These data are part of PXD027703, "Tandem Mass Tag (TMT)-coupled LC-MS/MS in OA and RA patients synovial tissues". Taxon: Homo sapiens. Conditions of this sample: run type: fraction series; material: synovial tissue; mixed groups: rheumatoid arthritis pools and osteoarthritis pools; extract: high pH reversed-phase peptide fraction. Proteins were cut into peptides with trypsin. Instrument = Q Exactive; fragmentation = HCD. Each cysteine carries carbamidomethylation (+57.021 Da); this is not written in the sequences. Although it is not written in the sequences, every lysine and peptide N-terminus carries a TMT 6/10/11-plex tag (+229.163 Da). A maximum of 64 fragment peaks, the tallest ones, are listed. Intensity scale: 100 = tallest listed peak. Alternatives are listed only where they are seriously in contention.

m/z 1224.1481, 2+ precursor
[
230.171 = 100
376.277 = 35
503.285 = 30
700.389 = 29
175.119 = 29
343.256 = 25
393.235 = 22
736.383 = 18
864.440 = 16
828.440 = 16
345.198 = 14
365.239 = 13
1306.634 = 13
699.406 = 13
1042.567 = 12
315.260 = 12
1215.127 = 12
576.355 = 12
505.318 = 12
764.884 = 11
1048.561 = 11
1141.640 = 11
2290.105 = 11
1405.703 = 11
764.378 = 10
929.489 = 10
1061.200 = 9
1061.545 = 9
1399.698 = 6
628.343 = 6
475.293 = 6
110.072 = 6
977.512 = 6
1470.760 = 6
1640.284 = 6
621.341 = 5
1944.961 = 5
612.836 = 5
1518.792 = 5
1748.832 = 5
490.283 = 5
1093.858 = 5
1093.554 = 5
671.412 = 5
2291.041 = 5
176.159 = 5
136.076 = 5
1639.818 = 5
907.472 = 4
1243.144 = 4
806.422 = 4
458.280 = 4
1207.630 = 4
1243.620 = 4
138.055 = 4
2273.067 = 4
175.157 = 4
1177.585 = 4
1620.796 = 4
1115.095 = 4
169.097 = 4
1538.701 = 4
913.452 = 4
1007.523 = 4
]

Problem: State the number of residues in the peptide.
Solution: 17 amino acid residues.

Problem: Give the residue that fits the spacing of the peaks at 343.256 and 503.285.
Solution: The difference is 160.029, which corresponds to cysteine (C) with carbamidomethylation, residue mass 160.031.

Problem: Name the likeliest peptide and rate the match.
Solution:
1. ICPVETLVEEAIQCAEK (0.99)

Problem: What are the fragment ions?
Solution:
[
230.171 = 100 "intact tag"
376.277 = 35 "y1"
503.285 = 30 "b2"
700.389 = 29 "none"
175.119 = 29 "none"
343.256 = 25 "b1"
393.235 = 22 "none"
736.383 = 18 "y4"
864.440 = 16 "y5"
828.440 = 16 "b5"
345.198 = 14 "none"
365.239 = 13 "none"
1306.634 = 13 "y9"
699.406 = 13 "b4"
1042.567 = 12 "b7"
315.260 = 12 "a1"
1215.127 = 12 "parent-H2O 2+"
576.355 = 12 "y3"
505.318 = 12 "y2"
764.884 = 11 "none"
1048.561 = 11 "y7"
1141.640 = 11 "b8"
2290.105 = 11 "none"
1405.703 = 11 "y10"
764.378 = 10 "none"
929.489 = 10 "b6"
1061.200 = 9 "none"
1061.545 = 9 "none"
1399.698 = 6 "b10"
628.343 = 6 "none"
475.293 = 6 "a2"
110.072 = 6 "none"
977.512 = 6 "y6"
1470.760 = 6 "b11"
1640.284 = 6 "none"
621.341 = 5 "none"
1944.961 = 5 "none"
612.836 = 5 "none"
1518.792 = 5 "y11"
1748.832 = 5 "none"
490.283 = 5 "none"
1093.858 = 5 "none"
1093.554 = 5 "none"
671.412 = 5 "none"
2291.041 = 5 "none"
176.159 = 5 "none"
136.076 = 5 "none"
1639.818 = 5 "none"
907.472 = 4 "none"
1243.144 = 4 "none"
806.422 = 4 "none"
458.280 = 4 "none"
1207.630 = 4 "none"
1243.620 = 4 "none"
138.055 = 4 "none"
2273.067 = 4 "none"
175.157 = 4 "none"
1177.585 = 4 "y8"
1620.796 = 4 "none"
1115.095 = 4 "none"
169.097 = 4 "none"
1538.701 = 4 "none"
913.452 = 4 "none"
1007.523 = 4 "none"
]

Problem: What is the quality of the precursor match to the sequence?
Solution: The calculated value is m/z 1224.1499, and the resulting error is -1.5 ppm.

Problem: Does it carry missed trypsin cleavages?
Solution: Missed cleavages: none.

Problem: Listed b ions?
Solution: b1, b2, b4, b5, b6, b7, b8, b10 and b11.

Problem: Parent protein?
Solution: Enoyl-CoA hydratase, mitochondrial (ECHS1, P30084), residues 212 to 228.